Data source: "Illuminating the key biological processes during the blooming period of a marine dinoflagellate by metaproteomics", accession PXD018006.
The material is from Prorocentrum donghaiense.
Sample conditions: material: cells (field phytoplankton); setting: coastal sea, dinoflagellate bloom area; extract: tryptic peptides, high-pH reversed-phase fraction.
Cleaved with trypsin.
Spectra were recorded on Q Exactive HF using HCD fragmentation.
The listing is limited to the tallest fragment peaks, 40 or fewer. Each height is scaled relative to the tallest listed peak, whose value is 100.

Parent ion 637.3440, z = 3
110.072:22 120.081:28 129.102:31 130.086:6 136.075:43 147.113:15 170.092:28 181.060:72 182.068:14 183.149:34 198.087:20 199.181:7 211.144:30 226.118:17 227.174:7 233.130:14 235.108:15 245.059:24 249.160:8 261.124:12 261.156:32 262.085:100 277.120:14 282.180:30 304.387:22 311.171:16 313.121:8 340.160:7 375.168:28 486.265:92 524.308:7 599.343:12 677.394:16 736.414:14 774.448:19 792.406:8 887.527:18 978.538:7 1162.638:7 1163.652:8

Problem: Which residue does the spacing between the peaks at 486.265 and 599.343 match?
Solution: The observed gap, 113.078, agrees with the residue mass of leucine or isoleucine (L/I), 113.084.

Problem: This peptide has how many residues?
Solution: The peptide has 16 residues.

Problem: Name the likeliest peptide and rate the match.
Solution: NM[Oxidation]LYPLALELHIPQNK - 0.99

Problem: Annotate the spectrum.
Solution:
147.113,y1+
261.156,y2+
486.265,y4+
599.343,y5+
736.414,y6+
978.538,y8+
1162.638,y10+
262.085,b2+
375.168,b3+
129.102,y1-H2O+
130.086,y1-NH3+
198.087,b2-CH4SO+
245.059,b2-NH3+
311.171,b3-CH4SO+
183.149,internal PL-CO
211.144,internal PL
226.118,internal PQ
233.130,internal M[Oxidation]L-CO
261.124,internal M[Oxidation]L
282.180,internal PLA
340.160,internal PQN
524.308,internal PLALE
110.072,immonium H
136.075,immonium Y

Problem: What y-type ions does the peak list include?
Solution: y1, y2, y4, y5, y6, y8 and y10.